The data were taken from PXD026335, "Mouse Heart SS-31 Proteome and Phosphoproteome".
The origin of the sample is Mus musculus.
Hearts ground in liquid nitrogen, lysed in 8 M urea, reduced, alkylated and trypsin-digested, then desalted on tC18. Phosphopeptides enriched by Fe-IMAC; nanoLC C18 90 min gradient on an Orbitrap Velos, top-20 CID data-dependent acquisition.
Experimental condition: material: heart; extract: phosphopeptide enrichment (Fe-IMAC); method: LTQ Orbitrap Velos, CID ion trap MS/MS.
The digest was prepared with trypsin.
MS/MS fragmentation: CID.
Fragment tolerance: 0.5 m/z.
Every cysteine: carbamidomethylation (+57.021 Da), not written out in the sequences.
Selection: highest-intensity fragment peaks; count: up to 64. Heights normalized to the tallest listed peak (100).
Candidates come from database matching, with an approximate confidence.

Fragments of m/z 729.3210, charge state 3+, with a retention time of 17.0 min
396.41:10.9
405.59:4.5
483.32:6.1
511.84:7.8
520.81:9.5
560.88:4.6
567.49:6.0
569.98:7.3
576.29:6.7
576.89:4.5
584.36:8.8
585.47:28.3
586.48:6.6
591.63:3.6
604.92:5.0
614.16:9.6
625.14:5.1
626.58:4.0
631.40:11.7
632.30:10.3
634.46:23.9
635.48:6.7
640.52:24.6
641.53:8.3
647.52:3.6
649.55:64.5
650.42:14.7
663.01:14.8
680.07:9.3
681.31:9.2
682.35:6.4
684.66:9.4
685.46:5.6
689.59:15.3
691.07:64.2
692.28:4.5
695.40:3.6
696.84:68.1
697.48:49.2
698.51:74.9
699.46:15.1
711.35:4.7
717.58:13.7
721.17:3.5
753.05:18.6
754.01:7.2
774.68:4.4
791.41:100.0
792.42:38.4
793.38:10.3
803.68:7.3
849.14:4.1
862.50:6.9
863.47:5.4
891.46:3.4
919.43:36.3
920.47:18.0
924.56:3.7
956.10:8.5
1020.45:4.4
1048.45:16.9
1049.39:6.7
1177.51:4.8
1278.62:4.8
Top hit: RKEST[Phospho]PETEEGAPTTSEEK - 50% or RKES[Phospho]TPETEEGAPTTSEEK - 40% or RKESTPET[Phospho]EEGAPTTSEEK - 5%
Organism: Mus musculus
Neutral mass: 2184.941 Da
Interpreted peaks, taking the likeliest candidate: y7^2 or b3-H2O 396.41 | b4-H2O 483.32 | b9-H3PO4^2 520.81 | b9^2 569.98 | y5-NH3 576.29 | b5-H3PO4 584.36 | b10-H3PO4^2 585.47 | b11-H3PO4^2 614.16 | b10^2 634.46 | b12-H3PO4^2 649.55 | b11^2 663.01 | precursor-H3PO4^3 696.84 | b12^2 698.51 | y14^2 753.05 | y7 791.41 | y7 13C 792.42 | y8 862.50 | y9 919.43 | y9 13C 920.47 | b17^2 956.10 | b18^2 1020.45 | y10 1048.45 | y10 13C 1049.39 | y11 1177.51 | y12 1278.62